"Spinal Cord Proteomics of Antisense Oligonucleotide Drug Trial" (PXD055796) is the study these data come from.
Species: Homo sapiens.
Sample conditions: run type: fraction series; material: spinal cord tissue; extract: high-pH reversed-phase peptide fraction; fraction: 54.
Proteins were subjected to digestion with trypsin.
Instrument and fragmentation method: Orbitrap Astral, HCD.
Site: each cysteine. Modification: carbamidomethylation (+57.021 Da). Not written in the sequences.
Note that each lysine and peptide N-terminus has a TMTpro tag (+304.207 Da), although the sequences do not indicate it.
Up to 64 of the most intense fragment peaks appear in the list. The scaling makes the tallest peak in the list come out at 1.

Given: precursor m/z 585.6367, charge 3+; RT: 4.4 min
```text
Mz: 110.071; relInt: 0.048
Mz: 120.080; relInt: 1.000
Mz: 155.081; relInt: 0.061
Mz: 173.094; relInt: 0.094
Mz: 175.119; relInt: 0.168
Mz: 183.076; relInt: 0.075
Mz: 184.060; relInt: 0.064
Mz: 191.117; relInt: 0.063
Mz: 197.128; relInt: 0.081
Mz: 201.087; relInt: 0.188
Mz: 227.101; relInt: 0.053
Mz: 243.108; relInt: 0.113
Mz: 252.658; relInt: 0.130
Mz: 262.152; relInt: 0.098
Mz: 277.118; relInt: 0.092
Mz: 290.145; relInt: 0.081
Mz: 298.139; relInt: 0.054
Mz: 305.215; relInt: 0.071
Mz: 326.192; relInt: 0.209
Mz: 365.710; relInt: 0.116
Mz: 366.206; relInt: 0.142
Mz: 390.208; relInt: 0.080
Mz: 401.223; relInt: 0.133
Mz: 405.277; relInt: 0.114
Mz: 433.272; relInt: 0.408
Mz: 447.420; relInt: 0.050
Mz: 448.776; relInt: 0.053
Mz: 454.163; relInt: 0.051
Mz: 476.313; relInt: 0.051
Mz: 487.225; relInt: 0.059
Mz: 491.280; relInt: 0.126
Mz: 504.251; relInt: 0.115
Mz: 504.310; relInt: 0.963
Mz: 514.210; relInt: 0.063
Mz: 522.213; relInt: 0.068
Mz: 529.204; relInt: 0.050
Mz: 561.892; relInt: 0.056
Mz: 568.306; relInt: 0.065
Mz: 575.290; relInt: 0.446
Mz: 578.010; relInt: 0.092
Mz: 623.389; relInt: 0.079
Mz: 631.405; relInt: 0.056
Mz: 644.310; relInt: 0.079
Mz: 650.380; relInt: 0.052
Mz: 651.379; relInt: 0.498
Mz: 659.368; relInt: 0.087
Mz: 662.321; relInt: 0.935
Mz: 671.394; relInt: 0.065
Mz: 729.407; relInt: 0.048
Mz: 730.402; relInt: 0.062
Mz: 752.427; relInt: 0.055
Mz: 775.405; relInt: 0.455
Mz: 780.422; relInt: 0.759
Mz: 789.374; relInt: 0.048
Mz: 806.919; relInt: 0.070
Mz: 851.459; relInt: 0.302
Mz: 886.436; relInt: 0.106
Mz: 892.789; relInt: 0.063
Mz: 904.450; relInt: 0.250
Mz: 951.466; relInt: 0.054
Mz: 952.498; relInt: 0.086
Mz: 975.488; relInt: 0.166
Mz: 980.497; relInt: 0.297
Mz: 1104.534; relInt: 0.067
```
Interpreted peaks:
mz,ion
175.119,y1
262.152,y2
390.208,y3
504.251,y4
575.290,y5
662.321,y6
775.405,y7
904.450,y8
975.488,y9
1104.534,y10
433.272,b1
504.310,b2
651.379,b3
780.422,b4
851.459,b5
980.497,b6
487.225,y4-NH3
644.310,y6-H2O
886.436,y8-H2O
405.277,a1
476.313,a2
623.389,a3
752.427,a4
173.094,internal-EA-CO
183.076,internal-EA-H2O
201.087,internal-EA
243.108,internal-NQ
277.118,internal-FE
120.080,imm(F)
305.215,cleaved tag
Possible identities:
1. QAFEAELSANQSR - 99%
PTMs: only the fixed ones | Formula: C68[13C]7H120N20[15N]2O26 | Theoretical neutral mass: 1753.8920 Da | Precursor error: -2.1 ppm | Matched intensity: 76% | Bonds covered: 12 of 12 | Source protein: Spectrin alpha chain, non-erythrocytic 1 (SPTAN1, Q13813) | Protein positions: 615-627 | Protein's organism: Homo sapiens | Neutral mass: 1753.888 Da | Stretches of unproven order: none